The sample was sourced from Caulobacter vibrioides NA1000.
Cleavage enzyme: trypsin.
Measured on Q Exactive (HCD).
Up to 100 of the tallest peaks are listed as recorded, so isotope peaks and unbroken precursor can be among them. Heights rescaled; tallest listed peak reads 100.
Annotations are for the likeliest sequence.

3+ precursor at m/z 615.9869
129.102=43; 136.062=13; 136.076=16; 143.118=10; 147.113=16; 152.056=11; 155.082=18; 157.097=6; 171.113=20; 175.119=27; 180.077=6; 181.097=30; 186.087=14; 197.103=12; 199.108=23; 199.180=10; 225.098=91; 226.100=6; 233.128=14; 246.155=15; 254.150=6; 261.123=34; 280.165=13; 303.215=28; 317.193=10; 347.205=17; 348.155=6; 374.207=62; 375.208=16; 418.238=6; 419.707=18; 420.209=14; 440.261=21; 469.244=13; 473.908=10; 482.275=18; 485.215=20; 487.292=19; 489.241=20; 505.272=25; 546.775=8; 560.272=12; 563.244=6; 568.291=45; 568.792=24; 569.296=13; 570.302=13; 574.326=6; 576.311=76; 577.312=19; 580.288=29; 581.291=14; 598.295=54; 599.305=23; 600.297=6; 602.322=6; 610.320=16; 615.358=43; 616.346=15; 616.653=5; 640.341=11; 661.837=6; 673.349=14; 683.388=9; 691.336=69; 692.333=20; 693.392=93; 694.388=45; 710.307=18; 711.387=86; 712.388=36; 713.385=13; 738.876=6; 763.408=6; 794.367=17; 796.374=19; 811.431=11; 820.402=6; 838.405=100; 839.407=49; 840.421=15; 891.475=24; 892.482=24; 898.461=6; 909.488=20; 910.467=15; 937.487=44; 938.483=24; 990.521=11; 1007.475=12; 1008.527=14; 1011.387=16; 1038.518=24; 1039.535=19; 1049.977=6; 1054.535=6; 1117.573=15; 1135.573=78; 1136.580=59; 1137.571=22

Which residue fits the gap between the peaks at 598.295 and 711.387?
Here the gap is 113.092, a match for leucine or isoleucine (L/I) with its residue mass of 113.084.

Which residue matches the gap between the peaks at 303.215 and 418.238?
The separation is 115.023, consistent with aspartate (D) at residue mass 115.027.

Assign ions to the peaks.
147.113 -> y1; 303.215 -> y2; 418.238 -> y3; 505.272 -> y4; 576.311 -> y5; 691.336 -> y6; 838.405 -> y7; 419.707 -> y7^2; 469.244 -> y8^2; 1038.518 -> y9; 1135.573 -> y10; 568.291 -> y10^2; 811.431 -> y14^2; 225.098 -> b2; 485.215 -> b4; 598.295 -> b5; 711.387 -> b6; 909.488 -> b8; 129.102 -> y1-H2O; 820.402 -> y7-H2O; 1117.573 -> y10-H2O; 580.288 -> b5-H2O; 891.475 -> b8-H2O; 197.103 -> a2; 570.302 -> a5; 683.388 -> a6; 610.320 -> precursor-NH3^3; 171.113 -> int(PT-CO); 181.097 -> int(PT-H2O); 199.108 -> int(PT); 233.128 -> int(PY-CO); 261.123 -> int(PY); 348.155 -> int(SPY); 374.207 -> int(PYL); 487.292 -> int(PYLL); 560.272 -> int(PTVFD); 136.076 -> Y immonium; 226.100 -> b2 13C; 375.208 -> int(PYL) 13C; 420.209 -> y7^2 13C; 568.792 -> y10^2 13C; 569.296 -> y10^2 13C2; 577.312 -> y5 13C; 581.291 -> b5-H2O 13C; 692.333 -> y6 13C; 712.388 -> b6 13C; 713.385 -> b6 13C2; 839.407 -> y7 13C; 892.482 -> b8-H2O 13C; 1136.580 -> y10 13C

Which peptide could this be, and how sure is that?
HSPYLLPTVFDASDRK, 0.99

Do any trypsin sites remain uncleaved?
1 in total, after R15.